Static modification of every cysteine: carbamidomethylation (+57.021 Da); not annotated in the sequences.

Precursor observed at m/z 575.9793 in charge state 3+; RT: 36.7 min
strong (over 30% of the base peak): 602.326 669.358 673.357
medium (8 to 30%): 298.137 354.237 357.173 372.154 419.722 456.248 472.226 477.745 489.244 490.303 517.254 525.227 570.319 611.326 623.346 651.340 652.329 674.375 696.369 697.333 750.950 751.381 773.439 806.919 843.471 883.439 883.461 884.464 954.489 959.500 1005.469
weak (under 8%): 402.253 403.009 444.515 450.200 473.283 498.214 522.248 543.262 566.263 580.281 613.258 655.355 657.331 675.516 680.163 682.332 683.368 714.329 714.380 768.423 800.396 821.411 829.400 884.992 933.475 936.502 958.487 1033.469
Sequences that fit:
#1 IIGQGEAVDAVAEAVQR 99%
Modifications: none | Chemical formula: C73H124N22O26 | Explained intensity: 45% | Backbone bonds with an ion: 9 of 16 | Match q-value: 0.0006 | Neutral mass: 1724.916 Da
Interpreted peaks: y(6) (673.357) | y(5) (602.326) | b(7) (669.358) | b(10) (954.489) | y(8) (843.471) | y(16) 2+ (806.919) | b(9) M+1 (884.464) | b(9) (883.461) | b(7)-H2O (651.340) | b(7)-NH3 (652.329) | int(GQGE) (372.154) | b(8) (768.423) | y(3) (402.253) | y(4) (473.283) | y(6)-H2O (655.355) | y(9) (958.487)

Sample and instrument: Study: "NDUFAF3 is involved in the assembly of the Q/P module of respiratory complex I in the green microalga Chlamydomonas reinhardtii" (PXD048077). Source species: Chlamydomonas reinhardtii. Sample details: material: purified mitochondria; extract: immunoprecipitation eluate. Digestion: trypsin. The data come from Q Exactive.